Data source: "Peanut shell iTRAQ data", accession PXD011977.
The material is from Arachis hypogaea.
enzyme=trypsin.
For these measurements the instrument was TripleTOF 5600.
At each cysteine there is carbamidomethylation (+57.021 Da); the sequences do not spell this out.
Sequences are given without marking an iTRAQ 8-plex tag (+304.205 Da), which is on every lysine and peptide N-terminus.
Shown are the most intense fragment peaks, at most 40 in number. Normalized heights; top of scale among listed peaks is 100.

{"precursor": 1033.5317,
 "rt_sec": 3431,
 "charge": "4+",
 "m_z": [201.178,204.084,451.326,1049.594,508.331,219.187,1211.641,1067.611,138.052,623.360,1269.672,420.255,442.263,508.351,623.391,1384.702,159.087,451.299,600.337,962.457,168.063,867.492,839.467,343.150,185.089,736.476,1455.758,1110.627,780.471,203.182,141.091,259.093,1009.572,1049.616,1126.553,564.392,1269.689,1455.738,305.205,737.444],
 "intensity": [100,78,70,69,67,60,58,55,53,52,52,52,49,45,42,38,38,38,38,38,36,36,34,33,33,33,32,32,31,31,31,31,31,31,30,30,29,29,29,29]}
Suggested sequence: HTGPGLLSMANAGPDTN[Deamidated]GSQFFITTVTTSWLDGK
Conf.: tentative, 40%
Runners-up: HTGPGLLSMAN[Deamidated]AGPDTNGSQFFITTVTTSWLDGK [doubtful, 30%]; HTGPGLLSMANAGPDTNGSQFFITTVTTSWLDGK with an M+1 precursor [doubtful, 15%]
Labelled peaks (first sequence): {"442.263": "b1", "451.326": "y1", "508.331": "y2", "600.337": "b3", "623.360": "y3", "867.492": "b6", "1009.572": "y6", "1049.594": "b8-H2O", "1067.611": "b8", "1110.627": "y7", "1211.641": "y8", "1269.689": "b10"}